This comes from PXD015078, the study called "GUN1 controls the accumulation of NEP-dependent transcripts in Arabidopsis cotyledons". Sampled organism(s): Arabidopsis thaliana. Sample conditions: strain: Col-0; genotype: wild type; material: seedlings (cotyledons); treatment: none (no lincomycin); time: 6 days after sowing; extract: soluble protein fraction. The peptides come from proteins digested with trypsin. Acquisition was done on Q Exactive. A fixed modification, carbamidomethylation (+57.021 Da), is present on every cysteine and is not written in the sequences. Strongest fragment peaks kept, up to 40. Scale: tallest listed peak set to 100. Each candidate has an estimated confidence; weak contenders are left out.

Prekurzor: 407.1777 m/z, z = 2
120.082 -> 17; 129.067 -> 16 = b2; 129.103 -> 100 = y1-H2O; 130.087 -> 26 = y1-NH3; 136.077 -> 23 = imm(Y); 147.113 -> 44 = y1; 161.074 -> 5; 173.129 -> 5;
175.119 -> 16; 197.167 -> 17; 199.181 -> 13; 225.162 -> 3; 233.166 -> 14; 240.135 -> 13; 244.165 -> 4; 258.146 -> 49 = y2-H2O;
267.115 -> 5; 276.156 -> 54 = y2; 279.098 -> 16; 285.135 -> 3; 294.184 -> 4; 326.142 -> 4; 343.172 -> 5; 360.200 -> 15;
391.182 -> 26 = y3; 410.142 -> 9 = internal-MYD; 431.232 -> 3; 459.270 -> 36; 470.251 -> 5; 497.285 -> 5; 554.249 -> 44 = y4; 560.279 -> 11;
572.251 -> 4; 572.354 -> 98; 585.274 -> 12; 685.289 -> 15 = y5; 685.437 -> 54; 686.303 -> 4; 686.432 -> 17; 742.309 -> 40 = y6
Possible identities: {"AGMYDEK": "99%"}
Calculated mass: 812.3375 Da | Mass error: +4.2 ppm | Share of listed intensity explained: 52% | Bond coverage: 6 of 6 | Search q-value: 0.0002 | Neutral mass: 812.341 Da | Residues whose order the peaks leave open: none